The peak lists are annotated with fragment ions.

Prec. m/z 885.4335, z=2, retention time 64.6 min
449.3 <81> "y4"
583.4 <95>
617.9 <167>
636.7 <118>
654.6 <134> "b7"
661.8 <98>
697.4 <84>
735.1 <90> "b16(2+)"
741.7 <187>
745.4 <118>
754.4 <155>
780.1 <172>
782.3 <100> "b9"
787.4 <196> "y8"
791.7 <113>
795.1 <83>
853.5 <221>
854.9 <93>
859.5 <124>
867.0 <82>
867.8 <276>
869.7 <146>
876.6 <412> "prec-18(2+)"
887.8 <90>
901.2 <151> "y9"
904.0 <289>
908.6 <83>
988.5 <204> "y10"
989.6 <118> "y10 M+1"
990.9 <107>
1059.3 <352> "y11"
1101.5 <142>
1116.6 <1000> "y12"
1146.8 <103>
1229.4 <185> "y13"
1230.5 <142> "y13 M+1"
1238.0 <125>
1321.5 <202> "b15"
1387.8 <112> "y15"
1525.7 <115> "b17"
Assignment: APLTGTIGASNSGGHFGPE
Estimated confidence: 0.99
Theoretical neutral mass: 1768.8380 Da
Mass error: +8.1 ppm
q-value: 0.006
From protein: Aldehyde ferredoxin oxidoreductase (CPZ25_002030, A0A4P9C438)
Position in protein: 83-101
Observed mass: 1768.852 Da
Order taken from the database: A1-T4, G5-T6, S12-H15, P18-E19

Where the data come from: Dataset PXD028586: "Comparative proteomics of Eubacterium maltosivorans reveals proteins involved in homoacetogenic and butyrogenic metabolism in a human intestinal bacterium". Sample organism: Eubacterium maltosivorans. Experimental condition: material: cells; time: late exponential phase. Protease for the digest: trypsin. Peptides were fragmented with CID and the spectra were recorded on LTQ Orbitrap. Low-resolution MS/MS; allow 0.5 m/z on fragment masses.